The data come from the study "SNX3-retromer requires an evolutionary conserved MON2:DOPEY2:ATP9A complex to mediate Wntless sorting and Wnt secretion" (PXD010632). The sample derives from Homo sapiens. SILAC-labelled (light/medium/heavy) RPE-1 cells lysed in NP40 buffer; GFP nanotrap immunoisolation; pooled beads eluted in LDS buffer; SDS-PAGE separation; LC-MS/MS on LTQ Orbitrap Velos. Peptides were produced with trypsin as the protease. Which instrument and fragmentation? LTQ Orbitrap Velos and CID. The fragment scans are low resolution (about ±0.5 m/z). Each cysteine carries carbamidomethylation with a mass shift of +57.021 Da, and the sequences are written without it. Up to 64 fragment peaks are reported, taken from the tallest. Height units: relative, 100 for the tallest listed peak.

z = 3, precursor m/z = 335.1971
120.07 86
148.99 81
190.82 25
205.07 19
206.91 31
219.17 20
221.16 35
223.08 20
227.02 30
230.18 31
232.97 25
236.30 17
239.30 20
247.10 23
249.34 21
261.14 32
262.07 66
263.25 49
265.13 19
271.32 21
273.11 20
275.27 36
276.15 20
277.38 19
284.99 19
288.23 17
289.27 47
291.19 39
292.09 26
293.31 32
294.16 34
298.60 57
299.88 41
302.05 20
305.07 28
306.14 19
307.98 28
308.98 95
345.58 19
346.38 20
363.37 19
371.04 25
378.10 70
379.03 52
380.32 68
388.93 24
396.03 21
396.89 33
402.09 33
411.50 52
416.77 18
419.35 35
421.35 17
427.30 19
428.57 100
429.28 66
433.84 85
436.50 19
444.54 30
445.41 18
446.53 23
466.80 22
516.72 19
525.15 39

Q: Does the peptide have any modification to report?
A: Yes, record oxidation on M3, a SILAC label on K7 and a SILAC label on K8.

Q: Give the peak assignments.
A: y3 +PK[+4.0251]K[+4.0251] = 380.32, b3 +FTM[+15.9949] = 396.03, b4 +E = 525.15, b7++ +VPK[+4.0251] = 427.30, a2 = 221.16, y6++ or b3-H2O = 378.10, Imm-F = 120.07

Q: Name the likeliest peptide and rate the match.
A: FTM[+15.9949]EVPK[+4.0251]K[+4.0251]
Assignment confidence: 0.95